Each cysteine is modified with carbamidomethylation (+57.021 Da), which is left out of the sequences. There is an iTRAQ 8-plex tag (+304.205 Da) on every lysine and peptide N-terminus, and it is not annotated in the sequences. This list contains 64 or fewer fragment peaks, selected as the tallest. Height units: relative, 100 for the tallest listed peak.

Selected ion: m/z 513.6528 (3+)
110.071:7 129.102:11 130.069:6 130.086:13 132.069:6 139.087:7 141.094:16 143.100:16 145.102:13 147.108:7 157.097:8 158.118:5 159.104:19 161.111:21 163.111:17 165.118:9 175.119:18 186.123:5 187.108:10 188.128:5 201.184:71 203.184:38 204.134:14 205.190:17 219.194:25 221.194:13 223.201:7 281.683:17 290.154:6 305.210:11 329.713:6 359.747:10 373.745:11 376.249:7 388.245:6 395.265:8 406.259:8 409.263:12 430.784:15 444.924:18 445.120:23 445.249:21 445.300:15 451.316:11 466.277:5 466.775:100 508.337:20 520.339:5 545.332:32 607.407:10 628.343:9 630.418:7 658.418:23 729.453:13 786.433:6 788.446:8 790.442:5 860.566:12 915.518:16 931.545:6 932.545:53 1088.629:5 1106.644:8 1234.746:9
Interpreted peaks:
* 451.316 = y1 +K
* 508.337 = y2 +G
* 607.407 = y3 +V
* 406.259 = b1 +T
* 281.683 = b2 2+ +R
* 373.745 = b4 2+ +LA
* 409.263 = b5 2+ +A
* 932.545 = b6 +D
* 466.775 = b6 2+
* 1088.629 = b8 +VG
* 545.332 = b2-NH3
* 658.418 = b3-NH3
* 329.713 = b3-NH3 2+
* 729.453 = b4-NH3
* 915.518 = b6-NH3
* 305.210 = intact tag
Candidates:
#1 TRLAADVGK 99%
Modified residues: only the fixed ones
Molecular formula: C53[13C]14H119N19[15N]2O19
Calculated monoisotopic mass: 1537.9401 Da
Mass error: -2.3 ppm
Matched intensity: 36%
Cleavages seen: 7 of 8
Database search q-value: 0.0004

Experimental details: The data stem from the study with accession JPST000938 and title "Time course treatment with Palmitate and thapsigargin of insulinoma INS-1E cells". The sample derives from Rattus rattus. Recorded for this sample: material: INS-1E insulinoma cells; strain: INS-1E. Enzymatic digestion was performed using trypsin. Setup: LTQ Orbitrap Velos, HCD.